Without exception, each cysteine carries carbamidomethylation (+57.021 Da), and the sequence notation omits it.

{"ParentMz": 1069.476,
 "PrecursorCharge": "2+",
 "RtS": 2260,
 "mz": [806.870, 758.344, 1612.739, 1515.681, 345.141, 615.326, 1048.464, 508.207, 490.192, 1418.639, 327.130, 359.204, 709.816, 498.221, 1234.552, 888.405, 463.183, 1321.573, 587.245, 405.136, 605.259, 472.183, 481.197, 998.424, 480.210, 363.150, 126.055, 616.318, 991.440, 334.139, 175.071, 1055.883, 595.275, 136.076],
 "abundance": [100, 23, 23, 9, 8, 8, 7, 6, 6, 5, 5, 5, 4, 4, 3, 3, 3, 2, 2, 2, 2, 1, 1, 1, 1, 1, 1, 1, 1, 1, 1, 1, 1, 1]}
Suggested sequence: SSSTYPPPSWGSSSDQQPSR
Match confidence: confident, 99%
Other possibilities: none found
Modifications: none; Molecular formula: C90H132N26O35; Monoisotopic mass: 2136.9348 Da; Backbone bonds with an ion: 11 of 19; From protein: Serine/threonine-protein kinase PAK 5 (PAK5, Q9P286); Protein positions: 407-426; Protein's organism: Homo sapiens
Annotated peaks: 359.204 is y3 | 615.326 is y5 | 991.440 is y9 | 1048.464 is y10 | 1418.639 is y13 | 709.816 is y13++ | 1515.681 is y14 | 758.344 is y14++ | 1612.739 is y15 | 806.870 is y15++ | 888.405 is y16++ | 175.071 is b2 | 363.150 is b4 | 1234.552 is b12 | 1321.573 is b13 | 345.141 is b4-H2O | 508.207 is b5-H2O | 605.259 is b6-H2O | 136.076 is imm Y

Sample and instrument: Sample: Homo sapiens. The data were collected using HCD fragmentation.